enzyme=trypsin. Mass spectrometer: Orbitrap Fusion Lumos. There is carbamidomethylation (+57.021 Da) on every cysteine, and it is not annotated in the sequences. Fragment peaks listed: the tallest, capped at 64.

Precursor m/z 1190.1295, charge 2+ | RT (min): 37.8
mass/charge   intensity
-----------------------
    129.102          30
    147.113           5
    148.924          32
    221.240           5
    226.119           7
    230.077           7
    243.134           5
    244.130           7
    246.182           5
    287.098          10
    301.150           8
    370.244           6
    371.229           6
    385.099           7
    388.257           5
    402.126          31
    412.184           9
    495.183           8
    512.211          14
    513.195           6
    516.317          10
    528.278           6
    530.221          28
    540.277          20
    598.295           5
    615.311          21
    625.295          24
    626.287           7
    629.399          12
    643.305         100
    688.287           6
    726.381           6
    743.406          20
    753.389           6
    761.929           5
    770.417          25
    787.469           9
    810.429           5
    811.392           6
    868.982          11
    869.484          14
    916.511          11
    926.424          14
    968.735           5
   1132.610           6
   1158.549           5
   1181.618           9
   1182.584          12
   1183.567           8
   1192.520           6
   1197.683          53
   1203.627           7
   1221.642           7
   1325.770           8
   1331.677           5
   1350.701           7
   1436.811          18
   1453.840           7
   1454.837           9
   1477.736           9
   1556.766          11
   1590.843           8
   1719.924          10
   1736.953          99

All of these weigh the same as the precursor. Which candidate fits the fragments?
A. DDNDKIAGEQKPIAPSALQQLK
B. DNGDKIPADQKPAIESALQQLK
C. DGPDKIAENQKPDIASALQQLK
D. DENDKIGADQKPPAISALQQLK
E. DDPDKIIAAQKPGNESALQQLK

The answer is DNGDKIPADQKPAIESALQQLK, option B. Match counts for b and y ions: 6 for A, 20 for B, 6 for C, 6 for D and 7 for E.

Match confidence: confident, 99%
Peak assignments:
m/z 147.113: y1
m/z 388.257: y3
m/z 516.317: y4
m/z 629.399: y5
m/z 787.469: y7
m/z 916.511: y8
m/z 1197.683: y11
m/z 1325.770: y12
m/z 1453.840: y13
m/z 1736.953: y16
m/z 868.982: y16^2+
m/z 1132.610: y21^2+
m/z 230.077: b2
m/z 287.098: b3
m/z 402.126: b4
m/z 530.221: b5
m/z 643.305: b6
m/z 811.392: b8
m/z 926.424: b9
m/z 1182.584: b11
m/z 129.102: y1-H2O
m/z 370.244: y3-H2O
m/z 371.229: y3-NH3
m/z 1436.811: y13-NH3
m/z 1719.924: y16-NH3
m/z 385.099: b4-NH3
m/z 512.211: b5-H2O
m/z 513.195: b5-NH3
m/z 625.295: b6-H2O
m/z 615.311: a6
m/z 1181.618: precursor-NH3^2+
m/z 243.134: IE internal
m/z 244.130: DK internal
m/z 301.150: GDK internal
m/z 412.184: PADQ internal
m/z 540.277: PADQK internal
m/z 869.484: y16^2+ 13C
m/z 1454.837: y13 13C